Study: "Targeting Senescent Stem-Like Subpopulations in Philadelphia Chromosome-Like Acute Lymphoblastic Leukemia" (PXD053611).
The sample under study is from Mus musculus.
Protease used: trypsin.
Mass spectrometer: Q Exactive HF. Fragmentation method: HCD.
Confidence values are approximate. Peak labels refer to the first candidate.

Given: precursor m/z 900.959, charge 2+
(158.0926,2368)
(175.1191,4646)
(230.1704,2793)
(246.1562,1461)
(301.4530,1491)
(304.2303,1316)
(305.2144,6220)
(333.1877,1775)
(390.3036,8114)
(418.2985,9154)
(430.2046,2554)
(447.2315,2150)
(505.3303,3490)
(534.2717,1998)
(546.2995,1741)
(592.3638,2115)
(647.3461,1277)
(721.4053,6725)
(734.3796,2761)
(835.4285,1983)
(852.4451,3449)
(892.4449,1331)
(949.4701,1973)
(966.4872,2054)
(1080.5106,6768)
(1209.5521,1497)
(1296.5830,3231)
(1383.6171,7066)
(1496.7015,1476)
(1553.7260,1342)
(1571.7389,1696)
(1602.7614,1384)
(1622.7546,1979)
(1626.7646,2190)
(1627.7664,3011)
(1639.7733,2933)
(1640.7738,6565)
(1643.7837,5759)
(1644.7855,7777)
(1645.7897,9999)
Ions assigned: 158.0926 = y1-NH3; 175.1191 = y1; 246.1562 = y2; 305.2144 = cleaved tag; 333.1877 = y3; 390.3036 = a1; 418.2985 = b1; 430.2046 = y4-NH3; 447.2315 = y4; 505.3303 = b2; 546.2995 = y5; 592.3638 = b3; 647.3461 = y6; 721.4053 = b4; 734.3796 = y7; 835.4285 = y8; 852.4451 = b5; 892.4449 = parent-NH3^2+; 949.4701 = y9; 966.4872 = b6; 1080.5106 = y10; 1209.5521 = y11; 1296.5830 = y12; 1383.6171 = y13
Putative peptide: (tmtpro)-LSSEMNTSTVNSAR
Certainty: secure
Mods: a TMTpro tag on the N-terminus; Chemical formula: C66[13C]7H126N20[15N]2O28S; Calculated mass: 1799.9008 Da; Share of listed intensity explained: 62%; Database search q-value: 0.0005; Neutral mass: 1799.903 Da; Residues the ladder does not order: none